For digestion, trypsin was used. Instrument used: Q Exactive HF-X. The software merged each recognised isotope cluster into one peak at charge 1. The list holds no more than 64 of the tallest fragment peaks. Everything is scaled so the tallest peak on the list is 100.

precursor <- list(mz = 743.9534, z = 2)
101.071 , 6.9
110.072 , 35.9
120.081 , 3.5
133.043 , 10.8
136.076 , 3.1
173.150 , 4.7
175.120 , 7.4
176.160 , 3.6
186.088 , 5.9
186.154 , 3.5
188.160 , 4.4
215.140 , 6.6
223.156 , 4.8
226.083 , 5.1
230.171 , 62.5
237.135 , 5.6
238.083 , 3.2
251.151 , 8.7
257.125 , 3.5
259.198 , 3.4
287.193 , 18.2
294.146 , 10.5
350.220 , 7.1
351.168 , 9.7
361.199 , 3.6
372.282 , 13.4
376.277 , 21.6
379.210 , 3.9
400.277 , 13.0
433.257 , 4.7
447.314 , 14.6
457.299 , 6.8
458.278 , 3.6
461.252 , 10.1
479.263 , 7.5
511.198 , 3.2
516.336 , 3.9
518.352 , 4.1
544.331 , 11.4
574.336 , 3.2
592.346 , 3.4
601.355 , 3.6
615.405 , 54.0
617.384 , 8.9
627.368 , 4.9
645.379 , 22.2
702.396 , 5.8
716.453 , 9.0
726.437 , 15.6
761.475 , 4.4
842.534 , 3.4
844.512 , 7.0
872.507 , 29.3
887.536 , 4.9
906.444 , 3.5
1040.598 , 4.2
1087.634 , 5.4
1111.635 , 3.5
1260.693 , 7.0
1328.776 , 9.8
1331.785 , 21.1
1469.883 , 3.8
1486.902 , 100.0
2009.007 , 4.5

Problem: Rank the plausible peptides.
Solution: (+229.16)-GIGSTVQPAAK(+229.16)
Assignment confidence: very high

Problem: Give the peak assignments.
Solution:
immonium Q	101.071
tag ion	230.171
a1	259.198
b1	287.193
a2	372.282
y1	376.277
b2	400.277
y2	447.314
b3	457.299
a4	516.336
y3	518.352
b4	544.331
y10-NH3++	592.346
y4	615.405
a5	617.384
b5-H2O	627.368
b5	645.379
b6-H2O	726.437
y6	842.534
a7	844.512
b7	872.507
b9	1040.598
y9	1087.634
b10	1111.635
parent	1486.902

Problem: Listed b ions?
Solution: b1, b2, b3, b4, b5, b7, b9 and b10.

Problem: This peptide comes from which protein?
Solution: BRCA2-interacting transcriptional repressor EMSY (EMSY, Q7Z589), residues 640 to 650.